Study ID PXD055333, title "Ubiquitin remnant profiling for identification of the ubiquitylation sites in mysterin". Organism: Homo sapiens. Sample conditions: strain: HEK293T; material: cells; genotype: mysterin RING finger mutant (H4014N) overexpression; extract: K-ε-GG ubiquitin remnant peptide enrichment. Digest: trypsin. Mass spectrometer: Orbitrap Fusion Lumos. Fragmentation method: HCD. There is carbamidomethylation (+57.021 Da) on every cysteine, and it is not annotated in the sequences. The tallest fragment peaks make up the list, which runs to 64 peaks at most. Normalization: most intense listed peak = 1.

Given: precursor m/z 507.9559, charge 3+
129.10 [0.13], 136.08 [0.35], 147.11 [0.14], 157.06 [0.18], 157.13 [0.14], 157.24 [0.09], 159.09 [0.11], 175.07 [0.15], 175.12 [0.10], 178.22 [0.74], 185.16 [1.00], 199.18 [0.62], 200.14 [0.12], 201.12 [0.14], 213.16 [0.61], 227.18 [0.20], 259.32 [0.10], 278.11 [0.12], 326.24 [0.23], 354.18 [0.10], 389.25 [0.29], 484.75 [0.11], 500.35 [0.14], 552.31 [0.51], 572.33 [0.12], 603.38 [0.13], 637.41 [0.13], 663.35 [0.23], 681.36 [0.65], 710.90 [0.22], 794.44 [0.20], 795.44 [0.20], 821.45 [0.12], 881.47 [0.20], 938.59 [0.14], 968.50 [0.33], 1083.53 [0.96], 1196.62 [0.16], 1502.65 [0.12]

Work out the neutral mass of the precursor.
Subtract 1.00728 from the m/z and multiply the result by 3: 1520.846 Da.

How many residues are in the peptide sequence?
Residues: 12.

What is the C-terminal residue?
K = lysine.

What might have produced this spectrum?
IVLLDSSLEYK[GG]K, confident, 99%

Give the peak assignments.
147.11 y1, 389.25 y2, 552.31 y3, 681.36 y4, 794.44 y5, 881.47 y6, 968.50 y7, 484.75 y7(2+), 1083.53 y8, 1196.62 y9, 213.16 b2, 326.24 b3, 129.10 y1-H2O, 663.35 y4-H2O, 185.16 a2, 157.06 internal-SS-H2O, 175.07 internal-SS, 199.18 internal-LL-CO, 201.12 internal-SL, 227.18 internal-LL, 136.08 immonium Y, 795.44 y5 iso1

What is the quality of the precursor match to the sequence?
The m/z calculates to 507.9556, so the error is +0.6 ppm.